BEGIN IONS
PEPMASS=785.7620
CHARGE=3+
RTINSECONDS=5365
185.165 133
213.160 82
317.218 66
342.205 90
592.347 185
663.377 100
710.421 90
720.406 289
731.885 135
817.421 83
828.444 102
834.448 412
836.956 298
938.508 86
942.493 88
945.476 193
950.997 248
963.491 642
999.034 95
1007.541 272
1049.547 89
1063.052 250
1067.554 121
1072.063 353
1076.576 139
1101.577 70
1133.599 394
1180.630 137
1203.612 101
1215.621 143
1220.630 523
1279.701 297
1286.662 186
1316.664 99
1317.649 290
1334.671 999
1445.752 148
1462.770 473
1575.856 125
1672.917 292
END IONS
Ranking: {"VIELGGNPLKNSGIENGAFQGLK": 0.99}
Modifications: none | Formula: C104H171N29O33 | Matched intensity: 90% | Bond coverage: 16 of 22 | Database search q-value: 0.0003 | Organism: Mus musculus
Peak annotations: 185.165 a2 | 213.160 b2 | 317.218 y3 | 342.205 b3 | 592.347 y5 | 663.377 y6 | 720.406 y7 | 731.885 y14^2 | 817.421 y8-NH3 | 828.444 y16-NH3^2 | 834.448 y8 | 836.956 y16^2 | 942.493 y19-NH3^2 | 945.476 y9-H2O | 950.997 y19^2 | 963.491 y9 | 999.034 y20-NH3^2 | 1007.541 y20^2 | 1063.052 y21-H2O^2 | 1072.063 y21^2 | 1076.576 y10 | 1133.599 y11 | 1203.612 y12-NH3 | 1220.630 y12 | 1279.701 b13 | 1316.664 y13-H2O | 1317.649 y13-NH3 | 1334.671 y13 | 1445.752 y14-NH3 | 1462.770 y14 | 1575.856 y15 | 1672.917 y16

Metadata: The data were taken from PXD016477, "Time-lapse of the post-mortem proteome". The sample analysed here came from Mus musculus. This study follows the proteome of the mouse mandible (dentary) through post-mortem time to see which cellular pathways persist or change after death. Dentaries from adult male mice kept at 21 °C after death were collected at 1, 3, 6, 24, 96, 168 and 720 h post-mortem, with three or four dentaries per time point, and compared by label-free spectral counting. Sample details: strain: CBB6F1; material: mandible (dentary); genotype: wild type; treatment: post-mortem at 21 °C; time: 24 h post-mortem. Digestion: trypsin. Instrument = Q Exactive.